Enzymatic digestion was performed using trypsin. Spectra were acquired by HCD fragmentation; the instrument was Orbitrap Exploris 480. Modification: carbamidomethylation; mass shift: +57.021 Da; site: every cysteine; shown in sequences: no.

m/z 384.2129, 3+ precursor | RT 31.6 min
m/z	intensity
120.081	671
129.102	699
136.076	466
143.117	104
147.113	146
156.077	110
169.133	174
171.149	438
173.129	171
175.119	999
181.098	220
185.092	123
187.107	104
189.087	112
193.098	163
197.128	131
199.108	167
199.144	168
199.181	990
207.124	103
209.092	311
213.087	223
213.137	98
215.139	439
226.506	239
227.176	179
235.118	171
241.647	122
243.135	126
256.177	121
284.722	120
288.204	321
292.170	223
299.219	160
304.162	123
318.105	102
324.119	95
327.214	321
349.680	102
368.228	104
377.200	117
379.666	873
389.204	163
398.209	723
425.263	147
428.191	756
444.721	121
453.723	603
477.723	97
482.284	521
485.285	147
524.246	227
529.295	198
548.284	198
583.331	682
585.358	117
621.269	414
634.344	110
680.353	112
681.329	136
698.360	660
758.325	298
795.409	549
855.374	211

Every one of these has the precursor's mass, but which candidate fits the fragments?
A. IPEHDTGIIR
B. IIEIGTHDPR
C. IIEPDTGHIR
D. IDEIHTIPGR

It's C: IIEPDTGHIR. The matched b and y ions number 2 for A, 4 for B, 13 for C and 1 for D.

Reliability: confident
Explained peaks: 175.119: y1; 185.092: int(PD-28); 199.181: a2; 213.087: int(PD); 213.137: y3^2; 215.139: int(IE-28); 227.176: b2; 241.647: y4^2; 243.135: int(IE); 288.204: y2; 292.170: y5^2; 349.680: y6^2; 389.204: y7-18^2; 398.209: y7^2; 425.263: y3; 453.723: y8-18^2; 482.284: y4; 583.331: y5; 680.353: y6-18; 681.329: y6-17; 698.360: y6; 795.409: y7